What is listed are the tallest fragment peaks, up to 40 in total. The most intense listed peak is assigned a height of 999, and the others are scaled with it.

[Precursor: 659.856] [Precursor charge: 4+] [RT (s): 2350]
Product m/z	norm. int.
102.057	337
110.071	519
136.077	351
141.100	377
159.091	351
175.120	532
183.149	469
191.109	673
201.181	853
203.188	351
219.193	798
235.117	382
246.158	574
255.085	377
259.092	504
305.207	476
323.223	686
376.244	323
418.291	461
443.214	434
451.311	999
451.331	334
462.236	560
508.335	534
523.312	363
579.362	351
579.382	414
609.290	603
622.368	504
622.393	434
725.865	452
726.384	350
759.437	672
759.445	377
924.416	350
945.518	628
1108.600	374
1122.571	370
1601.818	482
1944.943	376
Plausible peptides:
  [iTRAQ8plex]-EM[Oxidation]VIVHPDVNFLDDIAGK[iTRAQ8plex]: 90%
Chemical formula: C104[13C]14H190N28[15N]2O35S
Calculated monoisotopic mass: 2635.4141 Da
Explained intensity: 25%
Backbone bonds with an ion: 5 of 17
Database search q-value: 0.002
Order taken from the database: E1-F11, L12-D14
Peak assignments: 451.311 -> y1+ | 508.335 -> y2+ | 579.382 -> y3+ | 1601.818 -> b11+ | 1944.943 -> b14+ | 246.158 -> y2-NH3++ | 1108.600 -> b7-H2O+ | 110.071 -> H immonium | 305.207 -> cleaved tag

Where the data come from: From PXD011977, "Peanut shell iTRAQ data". The biological source of the sample is Arachis hypogaea. The sample: run type: fraction series; material: shell; extract: high-pH reversed-phase peptide fraction; itraq channels: mixed treatment conditions. Digestion enzyme: trypsin. The spectra were recorded on TripleTOF 5600.